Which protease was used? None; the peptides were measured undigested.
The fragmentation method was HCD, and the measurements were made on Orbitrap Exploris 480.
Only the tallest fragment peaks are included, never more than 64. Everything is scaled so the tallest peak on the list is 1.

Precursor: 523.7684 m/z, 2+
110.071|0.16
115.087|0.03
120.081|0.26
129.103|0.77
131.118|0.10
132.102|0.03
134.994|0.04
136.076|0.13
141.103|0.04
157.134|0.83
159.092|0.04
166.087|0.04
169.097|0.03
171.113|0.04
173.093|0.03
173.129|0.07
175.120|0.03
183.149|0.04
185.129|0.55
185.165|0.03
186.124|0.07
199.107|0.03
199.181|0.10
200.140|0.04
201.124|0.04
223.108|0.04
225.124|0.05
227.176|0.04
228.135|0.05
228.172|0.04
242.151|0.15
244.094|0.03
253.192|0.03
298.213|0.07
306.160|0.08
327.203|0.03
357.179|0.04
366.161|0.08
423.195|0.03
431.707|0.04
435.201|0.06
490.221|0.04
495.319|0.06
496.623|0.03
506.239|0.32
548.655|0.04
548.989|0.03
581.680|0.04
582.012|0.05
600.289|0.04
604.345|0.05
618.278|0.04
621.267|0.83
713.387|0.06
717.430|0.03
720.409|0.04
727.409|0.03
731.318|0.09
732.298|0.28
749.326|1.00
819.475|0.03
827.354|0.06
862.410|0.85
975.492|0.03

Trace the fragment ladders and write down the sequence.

Since the precursor at m/z 523.7684 has charge 2+, its neutral mass is 1045.522 Da.

Here is the y series, read from the C-terminus and starting from water plus a proton (19.018):
y2 306.160: +287.142 = a gap that may be M + R, or T + W (this step gives no order)
y3 435.201: +129.041 = E
y4 506.239: +71.038 = A
y5 621.267: +115.028 = D
y6 749.326: +128.059 = Q
y7 862.410: +113.084 = L/I
y8 975.492: +113.082 = L/I
Spacing between the final y ion and MH+: 71.04 = A

The b series is read from the N-terminus and starts from a proton (1.007):
b2 185.129: +184.122 = a gap that may be A + L/I (this step gives no order)
b3 298.213: +113.084 = L/I

So far the sequence reads ALLQDAE<287.142>, with masses in place of the unread parts. L = Leu or Ile.

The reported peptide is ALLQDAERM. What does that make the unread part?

Gap 287.142 -> RM (287.142)
The peptide's calculated mass is 1045.523 Da.

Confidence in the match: 99%
Explained peaks: [(306.16, "y2"), (435.20, "y3"), (506.24, "y4"), (621.27, "y5"), (749.33, "y6"), (862.41, "y7"), (431.71, "y7(2+)"), (975.49, "y8"), (185.13, "b2"), (298.21, "b3"), (731.32, "y6-H2O"), (732.30, "y6-NH3"), (366.16, "y6-H2O(2+)"), (423.20, "y7-NH3(2+)"), (157.13, "a2"), (199.18, "int(LL-CO)"), (227.18, "int(LL)"), (242.15, "int(LQ)"), (244.09, "int(QD)"), (357.18, "int(LQD)")]